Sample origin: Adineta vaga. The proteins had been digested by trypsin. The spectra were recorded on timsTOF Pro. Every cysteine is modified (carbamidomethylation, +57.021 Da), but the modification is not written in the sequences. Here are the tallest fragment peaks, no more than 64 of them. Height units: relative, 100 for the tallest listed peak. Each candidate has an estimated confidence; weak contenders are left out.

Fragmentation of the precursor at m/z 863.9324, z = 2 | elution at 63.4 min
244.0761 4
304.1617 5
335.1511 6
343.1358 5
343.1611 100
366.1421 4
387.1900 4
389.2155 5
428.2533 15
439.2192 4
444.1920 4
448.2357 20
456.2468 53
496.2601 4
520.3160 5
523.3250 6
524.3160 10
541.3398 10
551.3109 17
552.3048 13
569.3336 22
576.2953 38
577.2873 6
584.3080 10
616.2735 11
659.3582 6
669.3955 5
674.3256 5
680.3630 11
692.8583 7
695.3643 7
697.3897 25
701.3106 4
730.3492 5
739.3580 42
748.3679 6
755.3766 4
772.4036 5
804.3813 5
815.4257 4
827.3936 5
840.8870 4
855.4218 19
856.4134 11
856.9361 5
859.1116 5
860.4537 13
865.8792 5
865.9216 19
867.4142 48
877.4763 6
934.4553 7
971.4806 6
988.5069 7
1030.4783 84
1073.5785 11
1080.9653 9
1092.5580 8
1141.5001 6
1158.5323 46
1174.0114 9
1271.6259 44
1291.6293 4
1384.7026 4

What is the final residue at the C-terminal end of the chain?
Arginine [R].

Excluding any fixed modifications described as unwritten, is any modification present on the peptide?
No modifications to list.

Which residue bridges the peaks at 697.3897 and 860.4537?
For a gap of 163.0640, the match is tyrosine (Y), with residue mass 163.0633.

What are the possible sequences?
LNDIIQYQYQLCR 0.98

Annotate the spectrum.
b3 at 343.16, y7 at 1030.48, b4 at 456.25, y6 at 867.41, y8 at 1158.53, y9 at 1271.63, y5 at 739.36, y4 at 576.30, b6 at 697.39, b5 at 569.33, y3 at 448.24, p-NH3^2+ at 855.42, a4 at 428.25, b7 at 860.45, b5-NH3 at 552.30, b6-NH3 at 680.36, a5 at 541.34, b8 at 988.51, y10^2+ at 692.86, b8-NH3 at 971.48, y8-NH3 at 1141.50, y2 at 335.15, a6 at 669.40, y10 at 1384.70, b4-NH3 at 439.22

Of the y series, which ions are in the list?
y2, y3, y4, y5, y6, y7, y8, y9 and y10.

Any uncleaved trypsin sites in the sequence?
No, none.

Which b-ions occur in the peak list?
b3, b4, b5, b6, b7 and b8.

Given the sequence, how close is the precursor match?
From the calculated m/z, 863.9327, an error of -0.3 ppm follows.